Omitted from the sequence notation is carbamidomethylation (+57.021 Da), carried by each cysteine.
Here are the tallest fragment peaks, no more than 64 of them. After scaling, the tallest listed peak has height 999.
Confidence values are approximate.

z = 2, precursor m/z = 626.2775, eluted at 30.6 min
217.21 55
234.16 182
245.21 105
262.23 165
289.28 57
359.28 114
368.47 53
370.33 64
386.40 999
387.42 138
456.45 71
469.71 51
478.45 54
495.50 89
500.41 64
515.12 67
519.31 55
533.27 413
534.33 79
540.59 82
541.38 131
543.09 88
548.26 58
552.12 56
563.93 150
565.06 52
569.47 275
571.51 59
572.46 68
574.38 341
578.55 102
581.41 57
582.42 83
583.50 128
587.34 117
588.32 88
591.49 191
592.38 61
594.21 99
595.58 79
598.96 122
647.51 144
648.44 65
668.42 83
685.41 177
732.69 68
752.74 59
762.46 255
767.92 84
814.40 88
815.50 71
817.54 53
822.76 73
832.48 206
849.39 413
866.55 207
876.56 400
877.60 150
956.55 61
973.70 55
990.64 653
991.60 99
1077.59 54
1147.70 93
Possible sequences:
#1 NFNNDNFPNR	confident
Elemental formula: C53H74N18O18
Monoisotopic mass: 1250.5428 Da
Error: -1.9 ppm
Explained intensity: 57%
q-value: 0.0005
Protein's organism: Drosophila melanogaster
Measured neutral mass: 1250.540 Da
Order not shown by the fragments: none
Fragment annotation: 289.28 (y2); 386.40 (y3); 533.27 (y4); 647.51 (y5); 762.46 (y6); 876.56 (y7); 990.64 (y8); 569.47 (y9^2+); 262.23 (b2); 866.55 (b7); 1077.59 (b9); 245.21 (b2-17); 359.28 (b3-17); 587.34 (b5-18); 849.39 (b7-17); 234.16 (a2); 387.42 (y3 isotope); 534.33 (y4 isotope); 648.44 (y5 isotope); 877.60 (y7 isotope); 991.60 (y8 isotope)

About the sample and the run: Source species: Drosophila melanogaster. Experimental condition: strain: S2; material: cells, immunoprecipitated gel band. Cleavage enzyme: trypsin. Acquisition details: instrument LTQ Orbitrap Elite, fragmentation CID. MS2 resolution: low (0.5 m/z tolerance).